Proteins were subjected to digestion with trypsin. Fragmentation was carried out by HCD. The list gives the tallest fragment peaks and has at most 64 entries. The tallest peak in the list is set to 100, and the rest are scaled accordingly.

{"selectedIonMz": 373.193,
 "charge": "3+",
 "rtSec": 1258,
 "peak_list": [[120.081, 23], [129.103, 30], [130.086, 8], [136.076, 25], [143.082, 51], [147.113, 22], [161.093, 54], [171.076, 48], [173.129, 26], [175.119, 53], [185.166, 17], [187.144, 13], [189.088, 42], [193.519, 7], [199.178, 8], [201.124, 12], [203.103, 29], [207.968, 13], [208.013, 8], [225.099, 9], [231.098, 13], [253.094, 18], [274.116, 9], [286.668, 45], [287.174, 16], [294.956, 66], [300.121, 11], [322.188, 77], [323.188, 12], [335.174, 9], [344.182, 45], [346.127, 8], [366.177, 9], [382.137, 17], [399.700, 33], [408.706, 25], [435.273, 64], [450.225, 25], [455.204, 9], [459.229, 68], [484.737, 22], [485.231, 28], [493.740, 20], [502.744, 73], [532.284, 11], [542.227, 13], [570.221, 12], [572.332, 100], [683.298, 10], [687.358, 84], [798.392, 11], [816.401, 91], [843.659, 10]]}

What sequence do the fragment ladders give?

The neutral mass is 1116.557 Da for the 3+ precursor at m/z 373.193.

y ladder as read from the C-terminus, with water plus a proton (19.018) as the base:
y1 175.119: +156.101 = R
y2 322.188: +147.069 = F
y3 435.273: +113.085 = L/I
y4 572.332: +137.059 = H
y5 687.358: +115.026 = D
y6 816.401: +129.043 = E
Between the last y ion and the whole peptide (MH+): 301.16 = an unread stretch

b series, reading in from the N-terminus, initial value a proton (1.007):
b2 201.124: +200.117 = a gap that could be L/I + S, or T + V
b(n) 683.298: +482.174 = an unread stretch
Last b ion to MH+ minus water: 416.26 = an unread stretch

From b 201.124, y 816.401 and the neutral mass: 101.05 = T

These steps get as far as (200.117 Da)TEDHLFR, leaving the gaps open. L is written for L/I.

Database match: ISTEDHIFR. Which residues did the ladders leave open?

- IS: calculated 200.116, observed 200.117
Whole peptide: calculated 1116.556 Da, measured 1116.557.

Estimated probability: 0.99
Peaks accounted for:
ion	m/z
imm F	120.081
int ST-CO	161.093
int ST-H2O	171.076
a2	173.129
y1	175.119
int ST	189.088
b2	201.124
int TE-CO	203.103
int DH-CO	225.099
int TE	231.098
int DH	253.094
y4^2+	286.668
y2	322.188
y5-H2O^2+	335.174
y5^2+	344.182
int TED	346.127
int DHI	366.177
int EDH	382.137
y6-H2O^2+	399.700
y6^2+	408.706
y3	435.273
y7-H2O^2+	450.225
y7^2+	459.229
y8-H2O^2+	493.740
y8^2+	502.744
y4	572.332
b6	683.298
y5	687.358
y6-H2O	798.392
y6	816.401